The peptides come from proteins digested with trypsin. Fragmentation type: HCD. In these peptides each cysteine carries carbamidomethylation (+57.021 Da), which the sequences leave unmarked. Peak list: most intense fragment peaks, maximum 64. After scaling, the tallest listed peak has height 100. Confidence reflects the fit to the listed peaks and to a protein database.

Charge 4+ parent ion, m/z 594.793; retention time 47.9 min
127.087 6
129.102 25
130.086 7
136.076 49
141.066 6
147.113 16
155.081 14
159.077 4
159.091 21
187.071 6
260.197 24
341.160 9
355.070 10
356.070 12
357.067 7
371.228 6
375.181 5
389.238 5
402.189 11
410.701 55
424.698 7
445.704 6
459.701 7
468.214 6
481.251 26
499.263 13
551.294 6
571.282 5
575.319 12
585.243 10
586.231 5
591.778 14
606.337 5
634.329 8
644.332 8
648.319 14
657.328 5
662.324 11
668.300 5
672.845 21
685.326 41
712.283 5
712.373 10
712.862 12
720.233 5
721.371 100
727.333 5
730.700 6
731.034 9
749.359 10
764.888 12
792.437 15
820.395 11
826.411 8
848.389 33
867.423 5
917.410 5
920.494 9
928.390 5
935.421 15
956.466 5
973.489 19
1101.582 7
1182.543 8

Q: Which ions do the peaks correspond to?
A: 147.113 = y1 +K; 260.197 = y2 +L; 389.238 = y3 +E; 575.319 = y4 +W; 712.373 = y5 +H; 973.489 = y7 +FN; 1101.582 = y8 +K; 551.294 = y8²⁺; 644.332 = y9²⁺ +W; 672.845 = y10²⁺ +G; 721.371 = y11²⁺ +P; 481.251 = y11³⁺; 764.888 = y12²⁺ +S; 730.700 = y17³⁺; 187.071 = b2 +AD; 571.282 = b5 +LRD; 685.326 = b6 +N; 848.389 = b7 +Y; 424.698 = b7²⁺; 935.421 = b8 +S; 468.214 = b8²⁺; 129.102 = y1-H2O; 130.086 = y1-NH3; 371.228 = y3-H2O; 956.466 = y7-NH3; 712.862 = y11-NH3²⁺; 668.300 = b6-NH3; 917.410 = b8-H2O; 459.701 = b8-NH3²⁺; 159.077 = a2; 657.328 = a6; 820.395 = a7; 127.087 = internal PG-CO; 155.081 = internal PG; 341.160 = internal PGW; 499.263 = internal LRDN; 136.076 = imm(Y); 159.091 = imm(W); 731.034 = y17³⁺ isotope

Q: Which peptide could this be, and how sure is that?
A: ADLRDNYSPGWKFNHWELK, probability 0.99

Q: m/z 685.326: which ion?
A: Ion b6 is the peak at m/z 685.326: the first 6 residues (ADLRDN), charge 1+.

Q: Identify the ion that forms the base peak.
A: m/z 721.371 is due to y11²⁺, that is, the last 11 residues (PGWKFNHWELK), charge 2+.

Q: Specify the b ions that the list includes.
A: b2, b5, b6, b7 and b8.